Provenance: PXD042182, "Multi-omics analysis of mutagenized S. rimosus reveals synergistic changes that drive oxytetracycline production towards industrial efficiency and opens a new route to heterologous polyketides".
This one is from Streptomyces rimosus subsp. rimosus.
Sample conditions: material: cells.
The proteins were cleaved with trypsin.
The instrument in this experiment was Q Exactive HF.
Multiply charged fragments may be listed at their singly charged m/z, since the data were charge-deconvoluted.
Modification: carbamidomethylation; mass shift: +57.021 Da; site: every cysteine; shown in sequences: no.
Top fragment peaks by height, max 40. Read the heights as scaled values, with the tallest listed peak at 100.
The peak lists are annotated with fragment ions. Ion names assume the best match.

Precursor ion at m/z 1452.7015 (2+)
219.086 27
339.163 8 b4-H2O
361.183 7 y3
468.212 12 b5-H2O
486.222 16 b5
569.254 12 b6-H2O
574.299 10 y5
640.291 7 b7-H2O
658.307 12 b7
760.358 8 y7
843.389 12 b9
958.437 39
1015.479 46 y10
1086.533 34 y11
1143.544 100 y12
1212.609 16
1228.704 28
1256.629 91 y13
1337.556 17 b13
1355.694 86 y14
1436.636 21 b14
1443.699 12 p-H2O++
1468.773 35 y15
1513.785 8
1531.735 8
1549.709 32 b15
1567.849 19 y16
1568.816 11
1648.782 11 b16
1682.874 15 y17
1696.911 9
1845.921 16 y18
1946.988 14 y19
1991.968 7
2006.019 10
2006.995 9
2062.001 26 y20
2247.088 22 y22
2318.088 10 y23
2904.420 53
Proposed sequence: PGTTETAGQDTYDVIVLGAGPTGENVADR (prob. 0.99)
Modifications: none; Elemental formula: C122H194N34O48; Mass error: +3.4 ppm; Share of listed intensity explained: 76%; Cleavages seen: 17 of 28; Taxon: Streptomyces rimosus